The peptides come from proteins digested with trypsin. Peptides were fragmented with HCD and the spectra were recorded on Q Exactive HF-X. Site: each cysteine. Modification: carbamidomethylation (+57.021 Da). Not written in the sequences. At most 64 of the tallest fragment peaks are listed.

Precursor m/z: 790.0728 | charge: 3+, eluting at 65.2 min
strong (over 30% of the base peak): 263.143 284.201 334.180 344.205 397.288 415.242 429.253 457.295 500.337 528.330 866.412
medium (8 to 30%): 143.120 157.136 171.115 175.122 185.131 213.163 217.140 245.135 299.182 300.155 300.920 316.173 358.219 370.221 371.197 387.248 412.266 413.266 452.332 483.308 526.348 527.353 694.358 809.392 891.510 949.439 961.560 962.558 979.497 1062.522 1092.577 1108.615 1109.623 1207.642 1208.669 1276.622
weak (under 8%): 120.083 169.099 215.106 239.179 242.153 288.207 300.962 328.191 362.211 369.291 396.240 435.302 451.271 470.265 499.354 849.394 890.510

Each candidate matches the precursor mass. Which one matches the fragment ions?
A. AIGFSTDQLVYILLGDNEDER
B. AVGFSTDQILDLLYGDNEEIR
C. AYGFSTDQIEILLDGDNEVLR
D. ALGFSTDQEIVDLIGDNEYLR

ALGFSTDQEIVDLIGDNEYLR, listed as D. Count of matched b and y ions: 3 for A, 3 for B, 2 for C and 13 for D.

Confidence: very strong
Peak labels: 175.122 is y1+ | 288.207 is y2+ | 451.271 is y3+ | 694.358 is y5+ | 809.392 is y6+ | 866.412 is y7+ | 979.497 is y8+ | 1092.577 is y9+ | 185.131 is b2+ | 242.153 is b3+ | 949.439 is b9+ | 1062.522 is b10+ | 1276.622 is b12+ | 157.136 is a2+ | 284.201 is internal-LIG | 328.191 is internal-IVD | 371.197 is internal-QEI | 470.265 is internal-QEIV | 120.083 is F immonium